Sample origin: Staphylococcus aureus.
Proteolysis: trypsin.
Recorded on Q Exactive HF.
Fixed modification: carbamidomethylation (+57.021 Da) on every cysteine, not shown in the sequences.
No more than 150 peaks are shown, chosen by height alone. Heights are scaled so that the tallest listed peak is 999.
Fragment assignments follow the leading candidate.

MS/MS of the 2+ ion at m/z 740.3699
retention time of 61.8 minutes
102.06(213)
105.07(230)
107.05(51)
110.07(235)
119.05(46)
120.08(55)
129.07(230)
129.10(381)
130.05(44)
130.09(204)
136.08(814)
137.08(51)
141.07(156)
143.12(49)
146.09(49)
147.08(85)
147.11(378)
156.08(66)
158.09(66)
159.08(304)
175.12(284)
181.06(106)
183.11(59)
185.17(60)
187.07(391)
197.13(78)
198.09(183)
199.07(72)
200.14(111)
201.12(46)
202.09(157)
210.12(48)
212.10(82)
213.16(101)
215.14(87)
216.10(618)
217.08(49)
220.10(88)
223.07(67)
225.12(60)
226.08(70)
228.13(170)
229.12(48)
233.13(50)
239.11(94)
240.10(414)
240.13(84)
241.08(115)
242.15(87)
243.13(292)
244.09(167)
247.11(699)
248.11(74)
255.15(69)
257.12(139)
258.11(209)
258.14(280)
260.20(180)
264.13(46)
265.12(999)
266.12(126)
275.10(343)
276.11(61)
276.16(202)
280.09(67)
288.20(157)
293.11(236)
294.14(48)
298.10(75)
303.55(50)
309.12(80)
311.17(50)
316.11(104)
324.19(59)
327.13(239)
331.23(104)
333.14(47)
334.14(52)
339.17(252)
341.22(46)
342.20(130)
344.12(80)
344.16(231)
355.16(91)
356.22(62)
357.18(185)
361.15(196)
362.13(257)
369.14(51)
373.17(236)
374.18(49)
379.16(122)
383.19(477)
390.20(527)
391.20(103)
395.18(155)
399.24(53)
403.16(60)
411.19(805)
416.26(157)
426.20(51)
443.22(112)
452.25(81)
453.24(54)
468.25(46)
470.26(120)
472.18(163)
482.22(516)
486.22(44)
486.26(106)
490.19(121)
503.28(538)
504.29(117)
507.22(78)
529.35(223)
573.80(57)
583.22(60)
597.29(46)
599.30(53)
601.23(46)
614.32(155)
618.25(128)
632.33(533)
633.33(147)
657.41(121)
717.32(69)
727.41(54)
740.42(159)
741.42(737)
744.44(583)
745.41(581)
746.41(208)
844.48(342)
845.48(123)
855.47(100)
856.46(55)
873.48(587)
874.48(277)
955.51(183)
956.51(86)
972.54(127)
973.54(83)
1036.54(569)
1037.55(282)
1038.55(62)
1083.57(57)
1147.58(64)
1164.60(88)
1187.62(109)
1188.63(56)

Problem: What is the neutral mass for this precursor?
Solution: 1478.725 Da, i.e. (m/z − 1.00728) × 2.

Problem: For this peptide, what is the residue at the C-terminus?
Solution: K (lysine).

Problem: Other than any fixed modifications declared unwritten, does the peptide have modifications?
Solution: No, none to report.

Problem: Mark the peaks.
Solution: y(1)+ +K (147.11), y(2)+ +E (276.16), y(3)+ +N (390.20), y(4)+ +L (503.28), y(5)+ +E (632.33), y(6)+ +I (745.41), y(7)+ +V (844.48), y(8)+ +Q (972.54), y(10)+ +SQ (1187.62), b(2)+ +EY (293.11), y(1)-H2O+ (129.10), y(1)-NH3+ (130.09), y(2)-H2O+ (258.14), y(3)-NH3+ (373.17), y(4)-NH3+ (486.26), y(5)-H2O+ (614.32), y(8)-NH3+ (955.51), y(9)-NH3+ (1083.57), b(2)-H2O+ (275.10), b(3)-H2O+ (362.13), b(4)-H2O+ (490.19), b(5)-H2O+ (618.25), b(6)-H2O+ (717.32), a(1)+ (102.06), a(2)+ (265.12), int. VIE-H2O (324.19), int. ELN-H2O (339.17), int. QVI (341.22), int. VIE (342.20), int. SQQ (344.16), int. IEL (356.22), int. ELN (357.18), int. YSQ-H2O (361.15), int. YSQ (379.16), int. SQQV (443.22), int. QVIE (470.26), int. ELNE (486.22), int. YSQQ (507.22), immonium Y (136.08), immonium Y isotope (137.08), a(2)+ isotope (266.12), b(2)-H2O+ isotope (276.11), y(3)-NH3+ isotope (374.18), y(3)+ isotope (391.20), y(4)+ isotope (504.29), y(5)+ isotope (633.33), y(6)+ isotope (746.41), y(7)+ isotope (845.48), y(8)-NH3+ isotope (956.51), y(8)+ isotope (973.54), y(10)+ isotope (1188.63)

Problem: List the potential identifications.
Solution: {"EYSQQVIELNEK": 0.99}

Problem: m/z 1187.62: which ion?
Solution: The ion at m/z 1187.62 is y(10)+, corresponding to the last 10 residues (SQQVIELNEK), charge 1+.

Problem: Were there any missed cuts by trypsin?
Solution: None.